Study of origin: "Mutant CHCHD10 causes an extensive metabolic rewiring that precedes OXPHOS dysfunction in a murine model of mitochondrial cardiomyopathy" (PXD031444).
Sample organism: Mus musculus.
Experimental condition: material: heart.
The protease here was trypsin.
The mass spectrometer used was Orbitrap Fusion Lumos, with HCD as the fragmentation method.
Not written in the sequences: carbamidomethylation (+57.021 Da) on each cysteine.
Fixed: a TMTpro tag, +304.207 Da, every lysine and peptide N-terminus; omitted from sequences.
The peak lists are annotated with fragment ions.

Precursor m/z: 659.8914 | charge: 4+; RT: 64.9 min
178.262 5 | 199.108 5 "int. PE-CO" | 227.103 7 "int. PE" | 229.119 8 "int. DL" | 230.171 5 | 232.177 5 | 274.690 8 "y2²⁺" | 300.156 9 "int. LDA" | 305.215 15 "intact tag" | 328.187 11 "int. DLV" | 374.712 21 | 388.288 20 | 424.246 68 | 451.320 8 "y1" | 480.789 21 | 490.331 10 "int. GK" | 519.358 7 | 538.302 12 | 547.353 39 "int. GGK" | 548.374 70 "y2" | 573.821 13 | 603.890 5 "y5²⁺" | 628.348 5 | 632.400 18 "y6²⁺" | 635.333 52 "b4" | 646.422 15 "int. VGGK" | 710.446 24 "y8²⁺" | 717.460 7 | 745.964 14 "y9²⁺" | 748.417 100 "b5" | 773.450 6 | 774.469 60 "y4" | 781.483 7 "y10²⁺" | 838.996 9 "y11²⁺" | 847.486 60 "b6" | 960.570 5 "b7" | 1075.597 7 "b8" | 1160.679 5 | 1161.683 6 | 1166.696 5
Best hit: AGSDLVLDAAVGGKPEPK [0.99]
Modifications: only the fixed ones; Theoretical neutral mass: 2635.5367 Da; Precursor error: -0.1 ppm; Share of listed intensity explained: 73%; Bond coverage: 12 of 17; Species: Mus musculus; Residues the ladder does not order: A1-D4, V11-G12, P15-E16